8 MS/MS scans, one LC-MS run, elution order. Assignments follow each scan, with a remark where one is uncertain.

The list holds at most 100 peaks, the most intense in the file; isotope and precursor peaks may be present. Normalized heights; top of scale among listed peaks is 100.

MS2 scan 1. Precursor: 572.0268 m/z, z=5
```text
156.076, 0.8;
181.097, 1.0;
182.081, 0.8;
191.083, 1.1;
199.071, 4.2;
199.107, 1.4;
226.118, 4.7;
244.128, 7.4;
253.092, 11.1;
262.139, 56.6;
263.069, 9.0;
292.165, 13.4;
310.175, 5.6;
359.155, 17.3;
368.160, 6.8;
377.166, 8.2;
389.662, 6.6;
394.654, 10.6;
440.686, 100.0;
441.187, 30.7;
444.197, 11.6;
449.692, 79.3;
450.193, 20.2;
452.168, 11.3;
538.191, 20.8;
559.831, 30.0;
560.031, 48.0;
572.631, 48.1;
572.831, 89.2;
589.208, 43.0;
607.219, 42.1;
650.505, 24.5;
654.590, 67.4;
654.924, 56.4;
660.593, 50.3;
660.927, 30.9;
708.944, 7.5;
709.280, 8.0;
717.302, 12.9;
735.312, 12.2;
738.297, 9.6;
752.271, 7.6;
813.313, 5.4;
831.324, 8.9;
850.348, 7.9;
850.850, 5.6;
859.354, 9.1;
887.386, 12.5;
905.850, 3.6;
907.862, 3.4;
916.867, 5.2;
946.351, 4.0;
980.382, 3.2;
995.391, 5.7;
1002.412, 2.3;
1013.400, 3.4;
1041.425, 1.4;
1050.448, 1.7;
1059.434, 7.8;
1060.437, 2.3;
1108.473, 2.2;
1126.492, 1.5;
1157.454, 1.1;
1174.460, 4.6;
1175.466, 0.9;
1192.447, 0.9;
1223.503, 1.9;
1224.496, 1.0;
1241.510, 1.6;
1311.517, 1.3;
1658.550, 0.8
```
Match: no confident match

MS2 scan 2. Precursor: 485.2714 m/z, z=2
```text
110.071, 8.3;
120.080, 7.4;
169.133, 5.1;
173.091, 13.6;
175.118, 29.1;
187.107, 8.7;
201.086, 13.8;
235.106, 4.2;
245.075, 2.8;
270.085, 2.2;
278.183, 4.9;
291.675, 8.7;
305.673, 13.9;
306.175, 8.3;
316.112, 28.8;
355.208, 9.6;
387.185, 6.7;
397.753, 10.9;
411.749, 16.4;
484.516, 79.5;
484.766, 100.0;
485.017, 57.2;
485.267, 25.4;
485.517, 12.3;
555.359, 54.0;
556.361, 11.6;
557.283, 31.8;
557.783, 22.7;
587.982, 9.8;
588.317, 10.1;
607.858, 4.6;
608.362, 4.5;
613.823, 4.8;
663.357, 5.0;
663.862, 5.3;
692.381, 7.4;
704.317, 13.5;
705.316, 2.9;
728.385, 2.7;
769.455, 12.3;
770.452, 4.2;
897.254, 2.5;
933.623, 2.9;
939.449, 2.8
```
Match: AEDVPVLAR - tentative, 60% / another sequence or form - tentative, 40%
Explained peaks: 175.12 y1+ | 555.36 y5+ | 278.18 y5++ | 769.46 y7+ | 201.09 b2+ | 316.11 b3+ | 173.09 a2+ | 485.27 precursor++ | 245.08 int. ED | 556.36 y5+ isotope | 770.45 y7+ isotope

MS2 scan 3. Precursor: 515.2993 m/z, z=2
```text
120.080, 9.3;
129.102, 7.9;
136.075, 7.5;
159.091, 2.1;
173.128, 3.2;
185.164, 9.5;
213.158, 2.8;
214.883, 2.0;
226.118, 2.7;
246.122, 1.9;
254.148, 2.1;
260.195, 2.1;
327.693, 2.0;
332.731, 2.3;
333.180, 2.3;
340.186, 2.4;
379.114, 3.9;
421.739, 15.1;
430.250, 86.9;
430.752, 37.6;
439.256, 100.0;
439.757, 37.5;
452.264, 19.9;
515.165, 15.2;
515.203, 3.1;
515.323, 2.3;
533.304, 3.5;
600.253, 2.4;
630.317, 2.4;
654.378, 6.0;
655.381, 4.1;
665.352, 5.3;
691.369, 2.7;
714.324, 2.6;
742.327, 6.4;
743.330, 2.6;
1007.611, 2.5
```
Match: unassigned

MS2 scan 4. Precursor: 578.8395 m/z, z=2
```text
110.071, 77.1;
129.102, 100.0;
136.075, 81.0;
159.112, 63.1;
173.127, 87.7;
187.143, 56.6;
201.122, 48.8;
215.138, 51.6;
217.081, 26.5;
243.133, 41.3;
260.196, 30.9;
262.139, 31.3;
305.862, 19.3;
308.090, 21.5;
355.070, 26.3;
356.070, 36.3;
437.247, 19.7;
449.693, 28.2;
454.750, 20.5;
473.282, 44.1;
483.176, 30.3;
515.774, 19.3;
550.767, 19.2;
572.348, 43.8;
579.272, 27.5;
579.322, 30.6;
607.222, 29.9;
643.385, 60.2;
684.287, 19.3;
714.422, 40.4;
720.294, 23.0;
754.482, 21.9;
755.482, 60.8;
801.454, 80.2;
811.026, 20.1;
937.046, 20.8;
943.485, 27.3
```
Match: ELLSAAVAAVRG - firm, 98%
Monoisotopic mass: 1155.6612 Da
Explained intensity: 24%
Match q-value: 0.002
Explained peaks: 473.28 y5+ | 572.35 y6+ | 643.39 y7+ | 714.42 y8+ | 801.45 y9+ | 243.13 b2+ | 215.14 a2+

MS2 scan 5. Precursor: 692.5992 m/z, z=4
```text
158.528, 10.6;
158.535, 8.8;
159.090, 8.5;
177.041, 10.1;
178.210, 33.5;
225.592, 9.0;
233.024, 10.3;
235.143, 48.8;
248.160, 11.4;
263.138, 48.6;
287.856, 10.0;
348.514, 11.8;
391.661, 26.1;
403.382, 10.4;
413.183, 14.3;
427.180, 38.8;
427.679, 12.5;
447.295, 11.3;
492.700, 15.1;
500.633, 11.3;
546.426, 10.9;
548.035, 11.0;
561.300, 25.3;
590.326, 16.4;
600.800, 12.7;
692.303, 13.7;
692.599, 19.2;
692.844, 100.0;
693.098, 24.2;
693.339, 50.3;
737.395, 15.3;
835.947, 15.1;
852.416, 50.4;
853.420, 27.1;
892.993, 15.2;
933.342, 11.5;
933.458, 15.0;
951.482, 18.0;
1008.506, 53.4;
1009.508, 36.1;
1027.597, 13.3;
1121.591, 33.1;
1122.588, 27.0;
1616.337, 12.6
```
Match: SDDRGNHAMLGTQYYDELKVLLTK - tentative, 60% / another sequence or form - tentative, 40%
Explained peaks: 248.16 y2+ | 835.95 y14++ | 391.66 b7++ | 427.18 b8++ | 492.70 b9++ | 692.60 precursor++++ | 427.68 b8++ isotope

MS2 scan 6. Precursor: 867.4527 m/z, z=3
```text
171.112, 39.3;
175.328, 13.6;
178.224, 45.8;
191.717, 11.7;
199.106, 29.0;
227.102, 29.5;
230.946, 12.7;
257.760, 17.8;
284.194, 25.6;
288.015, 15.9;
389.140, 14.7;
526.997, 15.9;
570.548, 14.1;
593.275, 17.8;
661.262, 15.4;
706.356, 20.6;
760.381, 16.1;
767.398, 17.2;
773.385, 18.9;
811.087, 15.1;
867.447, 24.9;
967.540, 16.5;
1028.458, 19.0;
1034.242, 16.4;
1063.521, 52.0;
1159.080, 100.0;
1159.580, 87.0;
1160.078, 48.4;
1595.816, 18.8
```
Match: VAIPELDAKMNELLTQQLTDETK - tentative, 60% / another sequence or form - tentative, 40%
Explained peaks: 593.28 y5+ | 706.36 y6+ | 1063.52 y9+ | 1159.08 y20++ | 171.11 b2+ | 284.19 b3+ | 867.45 precursor+++ | 199.11 int. PE-CO | 227.10 int. PE | 1159.58 y20++ isotope | 1160.08 y20++ 2nd isotope

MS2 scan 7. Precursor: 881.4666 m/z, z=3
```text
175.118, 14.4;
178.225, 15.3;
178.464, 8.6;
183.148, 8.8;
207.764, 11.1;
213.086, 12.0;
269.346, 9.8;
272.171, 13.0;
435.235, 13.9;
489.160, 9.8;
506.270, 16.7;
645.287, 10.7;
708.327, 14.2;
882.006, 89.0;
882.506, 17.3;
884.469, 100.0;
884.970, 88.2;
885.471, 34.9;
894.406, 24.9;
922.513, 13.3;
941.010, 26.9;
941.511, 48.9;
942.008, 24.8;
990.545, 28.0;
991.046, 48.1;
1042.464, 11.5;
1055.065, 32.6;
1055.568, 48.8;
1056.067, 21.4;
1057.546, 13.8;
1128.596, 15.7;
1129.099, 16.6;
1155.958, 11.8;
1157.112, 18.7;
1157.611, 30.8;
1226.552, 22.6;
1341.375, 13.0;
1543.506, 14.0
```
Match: ESLGFEVLPLTGGERPPFEVLAER - good, 90%
Monoisotopic mass: 2641.3752 Da
Explained intensity: 63%
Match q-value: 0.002
From protein: Phosphatidylinositol mannoside acyltransferase (patA, A0QWG5)
Protein positions: 165-188
Explained peaks: 175.12 y1+ | 884.47 y16++ | 941.01 y17++ | 990.55 y18++ | 1055.07 y19++ | 1128.60 y20++ | 1157.11 y21++ | 645.29 b6-H2O+ | 884.97 y16++ isotope | 885.47 y16++ 2nd isotope | 941.51 y17++ isotope | 942.01 y17++ 2nd isotope | 991.05 y18++ isotope | 1055.57 y19++ isotope | 1056.07 y19++ 2nd isotope | 1129.10 y20++ isotope | 1157.61 y21++ isotope

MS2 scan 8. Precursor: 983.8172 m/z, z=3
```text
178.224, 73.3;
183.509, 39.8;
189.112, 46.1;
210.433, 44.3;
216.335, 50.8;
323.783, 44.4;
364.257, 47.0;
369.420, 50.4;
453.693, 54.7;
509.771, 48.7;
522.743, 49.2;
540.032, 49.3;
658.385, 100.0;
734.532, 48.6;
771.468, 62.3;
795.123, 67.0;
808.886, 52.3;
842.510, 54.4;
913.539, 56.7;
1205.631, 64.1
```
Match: SSVEAIEDAPGPESVEFYEAALLDALAR - tentative, 60% / another sequence or form - tentative, 40%
Explained peaks: 658.39 y6+ | 771.47 y7+ | 842.51 y8+ | 913.54 y9+ | 1205.63 y11+

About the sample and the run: Sampled organism(s): Mycolicibacterium smegmatis. Recorded for this sample: material: cells; genotype: ApeB-FLAG; treatment: anhydrotetracycline induction; dose: 10 ng/mL anhydrotetracycline; time: stationary phase (24 h); medium: Middlebrook 7H9 with 0.2% glycerol and 0.05% Tween 80; extract: anti-FLAG immunoprecipitation eluate. The peptides result from digestion with trypsin. The instrument in this experiment was Orbitrap Fusion Lumos; ions were fragmented by HCD.